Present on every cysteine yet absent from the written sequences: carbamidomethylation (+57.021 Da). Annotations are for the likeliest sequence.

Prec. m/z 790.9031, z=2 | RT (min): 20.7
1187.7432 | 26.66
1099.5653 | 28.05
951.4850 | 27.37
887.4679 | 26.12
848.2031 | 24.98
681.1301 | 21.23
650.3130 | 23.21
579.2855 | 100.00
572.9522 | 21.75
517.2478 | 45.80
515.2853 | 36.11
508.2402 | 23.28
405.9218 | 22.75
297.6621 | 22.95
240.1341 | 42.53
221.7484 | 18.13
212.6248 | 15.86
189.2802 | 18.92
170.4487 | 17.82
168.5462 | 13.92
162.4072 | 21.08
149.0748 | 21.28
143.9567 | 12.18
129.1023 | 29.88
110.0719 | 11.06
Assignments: 579.29 y5 | 650.31 y6 | 951.49 y9 | 517.25 b4 | 1099.57 b10 | 129.10 y1-H2O | 515.29 y5-CH4SO
Hits:
1. MQKEITSLAPSTM(+15.99)K, probability 90%
Modifications: oxidation on M13; Monoisotopic mass: 1579.7950 Da; Intensity explained: 43%; Bond coverage: 5 of 13; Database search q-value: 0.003; Precursor neutral mass: 1579.792 Da

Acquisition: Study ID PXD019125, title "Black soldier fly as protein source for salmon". The sample under study is from Salmo salar. Conditions of this sample: material: skin mucus; time: 7 weeks of feeding. Digestion: trypsin. The instrument in this experiment was Q Exactive; ions were fragmented by HCD.